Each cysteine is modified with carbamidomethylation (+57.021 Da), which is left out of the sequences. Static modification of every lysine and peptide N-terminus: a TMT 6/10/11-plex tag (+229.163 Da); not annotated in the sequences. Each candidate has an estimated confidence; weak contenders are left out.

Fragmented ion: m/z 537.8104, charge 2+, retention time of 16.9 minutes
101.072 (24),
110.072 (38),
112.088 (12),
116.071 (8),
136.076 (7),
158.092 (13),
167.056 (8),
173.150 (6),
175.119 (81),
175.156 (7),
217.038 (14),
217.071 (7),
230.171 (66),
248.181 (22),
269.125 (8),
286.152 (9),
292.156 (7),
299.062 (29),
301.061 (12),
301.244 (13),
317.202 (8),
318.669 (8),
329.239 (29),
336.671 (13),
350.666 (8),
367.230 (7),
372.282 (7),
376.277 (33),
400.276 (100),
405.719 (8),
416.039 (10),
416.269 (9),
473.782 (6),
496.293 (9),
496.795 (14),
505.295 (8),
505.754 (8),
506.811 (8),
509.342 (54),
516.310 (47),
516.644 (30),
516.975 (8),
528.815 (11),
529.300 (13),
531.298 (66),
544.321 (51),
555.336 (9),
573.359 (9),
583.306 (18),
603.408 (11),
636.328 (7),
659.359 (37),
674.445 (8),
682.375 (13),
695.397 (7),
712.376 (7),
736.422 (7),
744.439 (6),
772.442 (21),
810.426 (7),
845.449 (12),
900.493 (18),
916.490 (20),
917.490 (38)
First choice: SVDQLQR (confidence 98%)
Modified residues: only the fixed ones | Share of listed intensity explained: 35% | Backbone bonds with an ion: 6 of 6 | From protein: 55 kDa erythrocyte membrane protein (Mpp1, Q6F6B2) | Organism: Rattus norvegicus | Precursor neutral mass: 1073.606 Da | Stretches of unproven order: none
Peak labels: {"175.119": "y1", "544.321": "y4", "317.202": "b1", "416.269": "b2", "531.298": "b3", "659.359": "b4", "772.442": "b5", "900.493": "b6", "158.092": "y1-NH3", "286.152": "y2-NH3", "529.300": "precursor-NH3++", "101.072": "imm(Q)", "112.088": "imm(R-NH3)", "230.171": "intact tag"}
Probably mixed in: HSEVQQANLK (3+, m/z 537.98): y1 376.277, b3 583.306, y3 603.408, y4 674.445, b4 682.375

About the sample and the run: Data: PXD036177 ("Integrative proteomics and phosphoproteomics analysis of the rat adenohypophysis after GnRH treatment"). The origin of the sample is Rattus norvegicus. The sample: material: adenohypophysis; multiplexed conditions: negative control and GnRH (gonadorelin) treated. Digestion protease: trypsin. Instrument: Q Exactive HF, HCD.